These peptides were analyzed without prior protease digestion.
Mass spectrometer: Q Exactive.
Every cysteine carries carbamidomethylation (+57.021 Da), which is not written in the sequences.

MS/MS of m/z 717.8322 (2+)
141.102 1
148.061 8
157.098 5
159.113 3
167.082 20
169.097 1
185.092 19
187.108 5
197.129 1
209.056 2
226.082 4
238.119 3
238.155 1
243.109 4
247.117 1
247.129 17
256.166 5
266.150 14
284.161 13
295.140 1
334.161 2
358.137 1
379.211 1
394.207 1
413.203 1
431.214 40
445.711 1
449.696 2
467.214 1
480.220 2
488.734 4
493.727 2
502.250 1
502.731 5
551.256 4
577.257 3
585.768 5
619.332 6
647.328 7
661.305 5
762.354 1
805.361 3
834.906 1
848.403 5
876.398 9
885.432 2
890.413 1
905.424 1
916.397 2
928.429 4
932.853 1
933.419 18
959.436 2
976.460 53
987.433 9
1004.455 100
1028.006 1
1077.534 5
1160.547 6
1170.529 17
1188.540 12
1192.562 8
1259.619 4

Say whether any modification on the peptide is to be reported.
Nope.

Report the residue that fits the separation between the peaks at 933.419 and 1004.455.
The spacing comes out at 71.036. That corresponds to alanine (A), residue mass 71.037.

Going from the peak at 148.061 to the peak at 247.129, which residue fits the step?
The step is 99.068; valine (V) has residue mass 99.068 and matches it.

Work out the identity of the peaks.
148.061  y1 +E
247.129  y2 +V
334.161  y3 +S
431.214  y4 +P
502.250  y5 +A
1077.534  y11
1192.562  y12 +D
243.109  b2 +NQ
358.137  b3 +D
661.305  b5 +FR
805.361  b7 +GS
876.398  b8 +A
933.419  b9 +G
467.214  b9 2+
1004.455  b10 +A
502.731  b10 2+
551.256  b11 2+ +P
1188.540  b12 +S
413.203  y4-H2O
226.082  b2-NH3
916.397  b9-NH3
987.433  b10-NH3
493.727  b10-H2O 2+
1170.529  b12-H2O
585.768  b12-H2O 2+
848.403  a8
905.424  a9
976.460  a10
1160.547  a12
141.102  int. AP-CO
157.098  int. PS-CO
159.113  int. SV-CO
167.082  int. PS-H2O
169.097  int. AP
185.092  int. PS
187.108  int. SV
266.150  int. PSV-H2O
284.161  int. PSV

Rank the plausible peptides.
NQDFRGSAGAPSVE [very strong]

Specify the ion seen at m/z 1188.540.
That peak, m/z 1188.540, is b12: the first 12 residues (NQDFRGSAGAPS), charge 1+.